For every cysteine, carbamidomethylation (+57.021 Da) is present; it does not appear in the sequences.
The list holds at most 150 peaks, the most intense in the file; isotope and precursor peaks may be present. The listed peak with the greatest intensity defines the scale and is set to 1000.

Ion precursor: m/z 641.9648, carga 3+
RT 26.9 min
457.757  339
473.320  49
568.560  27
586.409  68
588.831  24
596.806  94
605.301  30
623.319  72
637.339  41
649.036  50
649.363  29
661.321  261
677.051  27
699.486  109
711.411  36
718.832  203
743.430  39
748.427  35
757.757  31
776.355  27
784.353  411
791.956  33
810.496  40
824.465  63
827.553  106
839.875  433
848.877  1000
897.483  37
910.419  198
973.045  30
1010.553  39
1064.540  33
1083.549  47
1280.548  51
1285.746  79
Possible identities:
* NIEMDEYDFLHWRR (good, 90%)
Molecular formula: C86H122N24O25S
Matched intensity: 66%
Backbone bonds with an ion: 6 of 13
Neutral mass: 1922.873 Da
Stretches of unproven order: N1-I2, Y7-D8, F9-R14
Explained peaks: 457.757 -> y6^2+, 596.806 -> y8^2+, 661.321 -> y9^2+, 718.832 -> y10^2+, 784.353 -> y11^2+, 839.875 -> y12-H2O^2+, 848.877 -> y12^2+, 897.483 -> y6-NH3

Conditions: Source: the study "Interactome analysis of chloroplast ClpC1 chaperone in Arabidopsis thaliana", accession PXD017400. Species: Arabidopsis thaliana. Sample conditions: material: rosette leaf, StrepTactin affinity eluate. Digestion was done with trypsin. Instrument used: Q Exactive.